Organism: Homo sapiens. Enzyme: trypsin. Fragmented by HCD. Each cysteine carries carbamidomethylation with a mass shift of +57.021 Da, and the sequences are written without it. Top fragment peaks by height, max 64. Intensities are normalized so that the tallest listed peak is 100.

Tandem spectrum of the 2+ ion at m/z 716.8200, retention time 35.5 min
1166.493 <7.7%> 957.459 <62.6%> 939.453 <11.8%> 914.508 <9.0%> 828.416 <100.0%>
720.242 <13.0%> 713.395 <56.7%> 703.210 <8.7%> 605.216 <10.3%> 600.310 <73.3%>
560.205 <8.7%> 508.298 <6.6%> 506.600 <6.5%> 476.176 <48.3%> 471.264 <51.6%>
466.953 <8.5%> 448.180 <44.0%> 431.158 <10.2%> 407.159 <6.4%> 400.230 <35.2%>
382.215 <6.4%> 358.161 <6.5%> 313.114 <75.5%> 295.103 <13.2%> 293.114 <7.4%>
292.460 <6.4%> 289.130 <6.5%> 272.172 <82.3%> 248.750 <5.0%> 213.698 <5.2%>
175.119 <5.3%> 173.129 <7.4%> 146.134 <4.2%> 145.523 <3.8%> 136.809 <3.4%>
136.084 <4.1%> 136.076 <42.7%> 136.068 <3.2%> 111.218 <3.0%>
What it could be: {"[-17.0265]-QSNYEDLEAQPR": 0.99}
Calculated monoisotopic mass: 1431.6266 Da | Precursor error: -0.8 ppm | Bonds covered: 9 of 11 | From protein: Solute carrier family 35 member D3 (SLC35D3, Q5M8T2) | Residues: 308-319 | Species: Homo sapiens
Fragment matches:
- 175.119: y1
- 272.172: y2
- 400.230: y3
- 471.264: y4
- 600.310: y5
- 713.395: y6
- 828.416: y7
- 957.459: y8
- 313.114: b3
- 476.176: b4
- 605.216: b5
- 720.242: b6
- 939.453: y8-H2O
- 295.103: b3-H2O
- 703.210: b6-NH3
- 448.180: a4
- 293.114: int. YE
- 358.161: int. EDL
- 136.076: immonium Y